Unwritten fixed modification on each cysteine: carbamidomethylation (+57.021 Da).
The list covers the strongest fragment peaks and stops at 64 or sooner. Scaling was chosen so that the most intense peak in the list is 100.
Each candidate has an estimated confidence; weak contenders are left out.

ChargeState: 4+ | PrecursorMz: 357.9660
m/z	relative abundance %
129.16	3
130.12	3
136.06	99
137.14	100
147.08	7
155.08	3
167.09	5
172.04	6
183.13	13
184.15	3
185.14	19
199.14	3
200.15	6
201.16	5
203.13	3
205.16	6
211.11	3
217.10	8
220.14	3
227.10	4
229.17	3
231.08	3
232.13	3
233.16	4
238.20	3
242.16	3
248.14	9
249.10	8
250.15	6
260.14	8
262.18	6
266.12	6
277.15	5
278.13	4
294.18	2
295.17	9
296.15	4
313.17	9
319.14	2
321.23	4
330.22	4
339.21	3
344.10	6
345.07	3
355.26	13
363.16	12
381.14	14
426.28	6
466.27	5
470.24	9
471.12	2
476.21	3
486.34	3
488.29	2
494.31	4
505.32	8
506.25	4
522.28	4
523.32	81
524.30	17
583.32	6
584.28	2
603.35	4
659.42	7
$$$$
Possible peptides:
1) K(+8.01)EDLYLK(+8.01)PIQR(+10.01) | 99%
Molecular formula: C46[13C]18H107N9[15N]8O18
Intensity explained: 49%
Bond coverage: 8 of 10
Source protein: Elongation factor 2 (EEF2, P13639)
Taxon: Homo sapiens
Precursor neutral mass: 1427.835 Da
Order not shown by the fragments: K1-E2, Y5-L6
What each peak is: 136.06 (imm Y), 523.32 (y4+), 185.14 (y1+), 524.30 (y4+ iso1), 381.14 (b3+), 363.16 (b3-H2O+), 295.17 (y2-H2O+), 313.17 (y2+), 248.14 (b2-H2O+ or b4++), 505.32 (y4-H2O+), 659.42 (y5+), 266.12 (b2+), 426.28 (y3+), 494.31 (b4+), 330.22 (y5++), 476.21 (b4-H2O+)

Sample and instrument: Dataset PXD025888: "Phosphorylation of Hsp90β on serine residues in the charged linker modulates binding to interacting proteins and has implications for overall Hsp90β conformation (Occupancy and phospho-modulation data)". Species: Homo sapiens. The instrument used was Orbitrap Fusion. The fragment scans are low resolution (about ±0.5 m/z).